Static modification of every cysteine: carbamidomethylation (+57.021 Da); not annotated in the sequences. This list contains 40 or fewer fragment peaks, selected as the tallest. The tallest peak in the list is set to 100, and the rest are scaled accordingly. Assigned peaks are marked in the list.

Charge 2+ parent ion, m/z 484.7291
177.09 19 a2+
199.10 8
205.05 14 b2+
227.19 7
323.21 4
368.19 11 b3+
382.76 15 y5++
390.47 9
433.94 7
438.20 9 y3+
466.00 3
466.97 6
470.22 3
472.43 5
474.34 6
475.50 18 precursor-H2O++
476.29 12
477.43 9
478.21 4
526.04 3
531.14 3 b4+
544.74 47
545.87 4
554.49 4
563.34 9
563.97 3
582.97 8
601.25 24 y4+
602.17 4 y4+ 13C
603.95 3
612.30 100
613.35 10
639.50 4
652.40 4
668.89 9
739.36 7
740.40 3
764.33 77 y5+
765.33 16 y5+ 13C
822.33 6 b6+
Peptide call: GFYYYQK
How sure: 0.95
PTMs: none
Elemental formula: C49H61N9O12
Theoretical neutral mass: 967.4440 Da
Error: -0.3 ppm
Share of listed intensity explained: 42%
Cleavages seen: 4 of 6
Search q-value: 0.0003
Precursor neutral mass: 967.444 Da

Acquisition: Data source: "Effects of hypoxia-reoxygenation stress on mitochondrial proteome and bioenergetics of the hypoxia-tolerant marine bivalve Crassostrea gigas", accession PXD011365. organism=Magallana gigas. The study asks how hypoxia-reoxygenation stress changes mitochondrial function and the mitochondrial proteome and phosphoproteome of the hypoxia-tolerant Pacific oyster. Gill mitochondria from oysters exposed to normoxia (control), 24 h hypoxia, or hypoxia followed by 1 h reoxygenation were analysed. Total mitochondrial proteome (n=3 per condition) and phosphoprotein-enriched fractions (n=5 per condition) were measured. Experimental condition: material: gill mitochondria; extract: phosphoprotein-enriched mitochondrial proteins. Digested with trypsin. Expect fragment mass errors of up to 0.5 m/z.